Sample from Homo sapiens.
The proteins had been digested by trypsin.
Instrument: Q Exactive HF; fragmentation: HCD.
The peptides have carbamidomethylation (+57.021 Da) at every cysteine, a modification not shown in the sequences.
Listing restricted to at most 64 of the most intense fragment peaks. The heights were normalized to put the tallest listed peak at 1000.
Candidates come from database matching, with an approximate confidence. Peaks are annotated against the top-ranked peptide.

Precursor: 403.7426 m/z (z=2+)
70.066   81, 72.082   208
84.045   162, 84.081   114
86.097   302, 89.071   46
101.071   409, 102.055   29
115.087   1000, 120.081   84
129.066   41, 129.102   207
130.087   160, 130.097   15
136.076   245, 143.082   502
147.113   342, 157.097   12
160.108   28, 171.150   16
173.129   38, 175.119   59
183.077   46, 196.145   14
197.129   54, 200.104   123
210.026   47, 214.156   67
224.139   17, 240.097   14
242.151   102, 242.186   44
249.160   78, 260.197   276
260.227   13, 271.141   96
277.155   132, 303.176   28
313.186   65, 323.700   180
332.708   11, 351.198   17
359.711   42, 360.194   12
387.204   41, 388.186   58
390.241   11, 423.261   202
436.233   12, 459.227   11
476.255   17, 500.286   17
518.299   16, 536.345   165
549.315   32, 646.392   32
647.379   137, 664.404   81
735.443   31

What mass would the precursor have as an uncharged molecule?
A neutral mass of 805.471 Da follows from (m/z − 1.00728) × 2.

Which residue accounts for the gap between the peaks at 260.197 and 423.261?
The spacing of 163.064 matches tyrosine (Y), whose residue mass is 163.063.

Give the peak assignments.
147.113 -> y1; 260.197 -> y2; 423.261 -> y3; 536.345 -> y4; 664.404 -> y5; 332.708 -> y5(2+); 735.443 -> y6; 143.082 -> b2; 271.141 -> b3; 129.102 -> y1-H2O; 130.087 -> y1-NH3; 242.186 -> y2-H2O; 647.379 -> y5-NH3; 359.711 -> y6-NH3(2+); 115.087 -> a2; 200.104 -> internal AQ; 214.156 -> internal QL-CO; 242.151 -> internal QL; 249.160 -> internal LY-CO; 277.155 -> internal LY; 313.186 -> internal AQL; 390.241 -> internal LYL; 518.299 -> internal QLYL; 84.045 -> Q-NH3 immonium; 84.081 -> K-NH3 immonium; 86.097 -> L/I immonium; 101.071 -> Q immonium; 136.076 -> Y immonium

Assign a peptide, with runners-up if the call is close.
AAQLYLK 0.99